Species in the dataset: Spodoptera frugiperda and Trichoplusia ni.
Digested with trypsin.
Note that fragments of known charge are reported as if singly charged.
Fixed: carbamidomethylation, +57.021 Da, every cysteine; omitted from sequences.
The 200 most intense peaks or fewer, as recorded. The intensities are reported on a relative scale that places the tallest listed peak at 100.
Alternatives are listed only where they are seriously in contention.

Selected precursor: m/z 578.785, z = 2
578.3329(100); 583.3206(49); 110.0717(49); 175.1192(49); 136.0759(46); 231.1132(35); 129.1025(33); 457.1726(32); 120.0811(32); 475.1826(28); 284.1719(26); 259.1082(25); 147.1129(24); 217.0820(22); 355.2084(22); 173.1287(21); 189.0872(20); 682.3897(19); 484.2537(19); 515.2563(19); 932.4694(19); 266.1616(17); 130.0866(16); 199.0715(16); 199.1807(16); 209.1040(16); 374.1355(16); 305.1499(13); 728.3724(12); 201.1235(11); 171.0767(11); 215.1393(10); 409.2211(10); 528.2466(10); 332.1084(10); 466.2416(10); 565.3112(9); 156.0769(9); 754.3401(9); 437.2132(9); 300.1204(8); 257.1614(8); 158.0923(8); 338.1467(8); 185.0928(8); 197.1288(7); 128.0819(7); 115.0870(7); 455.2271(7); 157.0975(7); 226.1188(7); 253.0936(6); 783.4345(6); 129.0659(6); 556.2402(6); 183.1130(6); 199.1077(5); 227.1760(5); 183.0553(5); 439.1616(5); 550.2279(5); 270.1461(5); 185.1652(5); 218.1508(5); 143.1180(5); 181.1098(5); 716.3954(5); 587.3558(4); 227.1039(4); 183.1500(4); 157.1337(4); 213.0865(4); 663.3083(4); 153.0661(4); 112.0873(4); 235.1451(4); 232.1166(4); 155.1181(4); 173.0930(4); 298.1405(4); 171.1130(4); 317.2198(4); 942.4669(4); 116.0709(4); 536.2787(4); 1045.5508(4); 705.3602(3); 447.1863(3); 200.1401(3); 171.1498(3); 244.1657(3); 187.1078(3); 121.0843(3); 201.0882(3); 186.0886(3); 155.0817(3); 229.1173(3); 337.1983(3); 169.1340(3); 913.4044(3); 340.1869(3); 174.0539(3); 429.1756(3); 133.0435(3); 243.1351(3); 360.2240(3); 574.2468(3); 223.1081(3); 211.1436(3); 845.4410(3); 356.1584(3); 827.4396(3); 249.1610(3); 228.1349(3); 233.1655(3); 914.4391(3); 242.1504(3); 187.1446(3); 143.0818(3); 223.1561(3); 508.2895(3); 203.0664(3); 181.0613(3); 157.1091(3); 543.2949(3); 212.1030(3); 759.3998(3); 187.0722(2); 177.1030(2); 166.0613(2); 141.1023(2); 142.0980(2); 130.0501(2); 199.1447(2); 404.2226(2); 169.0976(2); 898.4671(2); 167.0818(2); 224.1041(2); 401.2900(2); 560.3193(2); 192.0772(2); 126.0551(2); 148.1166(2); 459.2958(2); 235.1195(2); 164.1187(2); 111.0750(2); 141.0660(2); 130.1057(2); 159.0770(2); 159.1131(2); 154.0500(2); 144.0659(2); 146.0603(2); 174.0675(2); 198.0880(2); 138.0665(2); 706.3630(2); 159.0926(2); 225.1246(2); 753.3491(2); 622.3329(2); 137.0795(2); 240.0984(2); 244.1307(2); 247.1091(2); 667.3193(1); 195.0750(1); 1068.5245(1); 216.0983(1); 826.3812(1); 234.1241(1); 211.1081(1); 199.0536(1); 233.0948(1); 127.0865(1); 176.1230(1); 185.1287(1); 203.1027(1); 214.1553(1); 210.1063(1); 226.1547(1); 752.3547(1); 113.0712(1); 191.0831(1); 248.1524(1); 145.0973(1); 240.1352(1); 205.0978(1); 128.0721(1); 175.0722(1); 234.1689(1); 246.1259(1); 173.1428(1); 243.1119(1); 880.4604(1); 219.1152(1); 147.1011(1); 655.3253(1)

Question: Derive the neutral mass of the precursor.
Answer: Neutral mass = 2 × (m/z − 1.00728) = 1155.555 Da.

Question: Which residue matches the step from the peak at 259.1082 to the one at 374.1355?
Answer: With a residue mass of 115.0269, aspartate (D) matches the gap of 115.0273.

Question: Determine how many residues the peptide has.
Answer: Peptide length = 10 residues.

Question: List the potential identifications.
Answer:
#1 [Gln->pyro-Glu]-QFDTVVEAHK [99%]

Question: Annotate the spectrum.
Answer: 147.1129 -> y1; 284.1719 -> y2; 355.2084 -> y3; 484.2537 -> y4; 583.3206 -> y5; 682.3897 -> y6; 783.4345 -> y7; 898.4671 -> y8; 259.1082 -> b2; 374.1355 -> b3; 475.1826 -> b4; 574.2468 -> b5; 129.1025 -> y1-H2O; 130.0866 -> y1-NH3; 266.1616 -> y2-H2O; 337.1983 -> y3-H2O; 466.2416 -> y4-H2O; 565.3112 -> y5-H2O; 880.4604 -> y8-H2O; 457.1726 -> b4-H2O; 556.2402 -> b5-H2O; 231.1132 -> a2; 447.1863 -> a4; 338.1467 -> internal EAH; 437.2132 -> internal VEAH; 110.0717 -> Imm-H; 120.0811 -> Imm-F; 111.0750 -> Imm-H iso1; 121.0843 -> Imm-F iso1; 130.1057 -> y1-H2O iso1; 148.1166 -> y1 iso1; 232.1166 -> a2 iso1